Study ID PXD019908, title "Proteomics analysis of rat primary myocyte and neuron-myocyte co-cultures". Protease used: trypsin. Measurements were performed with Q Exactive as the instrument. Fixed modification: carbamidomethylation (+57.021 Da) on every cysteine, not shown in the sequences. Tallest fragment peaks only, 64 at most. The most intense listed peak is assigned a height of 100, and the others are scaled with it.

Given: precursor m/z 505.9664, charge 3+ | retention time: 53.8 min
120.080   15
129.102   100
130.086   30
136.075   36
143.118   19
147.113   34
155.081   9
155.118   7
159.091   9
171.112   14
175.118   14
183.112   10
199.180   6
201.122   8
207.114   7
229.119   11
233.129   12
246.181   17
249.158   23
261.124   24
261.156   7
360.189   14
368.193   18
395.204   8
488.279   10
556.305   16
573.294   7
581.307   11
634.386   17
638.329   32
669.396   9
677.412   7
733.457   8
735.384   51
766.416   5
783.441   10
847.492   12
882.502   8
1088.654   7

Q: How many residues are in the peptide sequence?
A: 14 residues long.

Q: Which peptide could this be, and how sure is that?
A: KAVEAGLNVKPYVK
Confidence: near certain, 99%
Competing matches: none

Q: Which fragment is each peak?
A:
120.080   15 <?>
129.102   100 <y1-H2O>
130.086   30 <y1-NH3>
136.075   36 <imm Y>
143.118   19 <?>
147.113   34 <y1>
155.081   9 <?>
155.118   7 <?>
159.091   9 <?>
171.112   14 <?>
175.118   14 <?>
183.112   10 <b2-NH3>
199.180   6 <?>
201.122   8 <?>
207.114   7 <?>
229.119   11 <?>
233.129   12 <?>
246.181   17 <y2>
249.158   23 <?>
261.124   24 <?>
261.156   7 <?>
360.189   14 <int(PYV)>
368.193   18 <?>
395.204   8 <?>
488.279   10 <?>
556.305   16 <b6>
573.294   7 <?>
581.307   11 <?>
634.386   17 <y5>
638.329   32 <?>
669.396   9 <b7>
677.412   7 <?>
733.457   8 <y6>
735.384   51 <?>
766.416   5 <b8-NH3>
783.441   10 <b8>
847.492   12 <y7>
882.502   8 <b9>
1088.654   7 <y10>

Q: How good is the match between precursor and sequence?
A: The calculated value is m/z 505.9680, and the resulting error is -3.1 ppm.